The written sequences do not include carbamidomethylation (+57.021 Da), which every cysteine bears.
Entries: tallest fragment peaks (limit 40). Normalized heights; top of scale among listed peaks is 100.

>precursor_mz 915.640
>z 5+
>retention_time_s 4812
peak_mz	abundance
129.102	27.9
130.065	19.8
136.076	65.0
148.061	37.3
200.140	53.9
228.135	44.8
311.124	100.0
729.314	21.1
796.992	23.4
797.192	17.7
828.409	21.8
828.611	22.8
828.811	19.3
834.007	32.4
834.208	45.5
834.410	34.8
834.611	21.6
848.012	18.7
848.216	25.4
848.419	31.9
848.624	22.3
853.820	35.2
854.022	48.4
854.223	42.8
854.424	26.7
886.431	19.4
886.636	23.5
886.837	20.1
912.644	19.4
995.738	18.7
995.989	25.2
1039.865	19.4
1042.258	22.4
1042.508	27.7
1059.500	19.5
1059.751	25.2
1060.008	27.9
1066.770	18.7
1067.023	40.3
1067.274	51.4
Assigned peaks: 148.061 y1 +E, 311.124 y2 +Y, 729.314 y11^2, 228.135 b2 +NI, 1039.865 b27^3, 200.140 a2, 136.076 Imm-Y
Likeliest peptide: NIIHGSDSVESAEKEIHLWFKPEELIDYKSCAHDWVYE
How sure: weak
Also possible: none found

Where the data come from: Sample organism: Mus musculus. Sample details: material: primary myoblasts; genotype: floxed control (Tnf flox); time: 2 days differentiation; extract: cytoplasmic protein fraction. Digestion: trypsin. Acquisition: HCD on Orbitrap Exploris 480.